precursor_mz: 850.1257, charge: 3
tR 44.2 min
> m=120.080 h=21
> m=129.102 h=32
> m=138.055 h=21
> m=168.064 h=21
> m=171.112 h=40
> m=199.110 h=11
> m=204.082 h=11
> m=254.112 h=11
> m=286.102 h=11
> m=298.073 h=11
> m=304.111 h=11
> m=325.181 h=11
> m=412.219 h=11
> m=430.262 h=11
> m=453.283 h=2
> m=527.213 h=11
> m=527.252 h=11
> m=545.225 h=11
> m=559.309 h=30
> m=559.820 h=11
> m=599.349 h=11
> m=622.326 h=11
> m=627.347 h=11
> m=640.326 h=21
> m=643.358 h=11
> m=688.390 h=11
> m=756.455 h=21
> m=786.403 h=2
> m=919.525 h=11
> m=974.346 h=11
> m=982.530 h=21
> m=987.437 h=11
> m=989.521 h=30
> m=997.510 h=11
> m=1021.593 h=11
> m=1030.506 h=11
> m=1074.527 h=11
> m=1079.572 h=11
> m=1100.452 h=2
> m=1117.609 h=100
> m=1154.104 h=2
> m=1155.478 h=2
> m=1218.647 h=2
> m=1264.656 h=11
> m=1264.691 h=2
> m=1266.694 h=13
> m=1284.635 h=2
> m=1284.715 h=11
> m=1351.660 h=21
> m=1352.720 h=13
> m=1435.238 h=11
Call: IGATSDLKPVQSSFPTYLGRPWK (very likely)
Formula: C118H182N30O33; Calculated mass: 2547.3486 Da; Error: +2.6 ppm; Share of listed intensity explained: 57%; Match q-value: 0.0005; Neutral mass: 2547.355 Da
Interpreted peaks:
* 120.080 = immonium F
* 129.102 = y1-H2O
* 171.112 = b2
* 199.110 = int. PT
* 286.102 = int. TSD-H2O
* 304.111 = int. TSD
* 325.181 = b4-H2O
* 412.219 = b5-H2O
* 453.283 = int. KPVQ
* 527.252 = b6-H2O
* 559.309 = y9++
* 559.820 = y9++ 13C
* 599.349 = b12++
* 640.326 = b7-H2O
* 643.358 = y5
* 756.455 = y6
* 919.525 = y7
* 982.530 = b10
* 1117.609 = y9
* 1154.104 = y20++
* 1264.691 = y10
* 1266.694 = b13-H2O
* 1284.715 = b13

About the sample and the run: Taxonomy: Vitis vinifera. The study optimises a vacuum-infiltration-centrifugation method to extract apoplastic fluid from grapevine leaves for simultaneous proteome and metabolome profiling. Two cultivars, Trincadeira and Regent, were sampled from clonal plants. Proteins were fractionated by 1D gel and digested in-gel. Sample conditions: material: leaf apoplastic fluid; extract: apoplastic proteins, methanol/ammonium acetate precipitated, in-gel trypsin digest. Cleavage enzyme: trypsin. Acquired on TripleTOF 6600.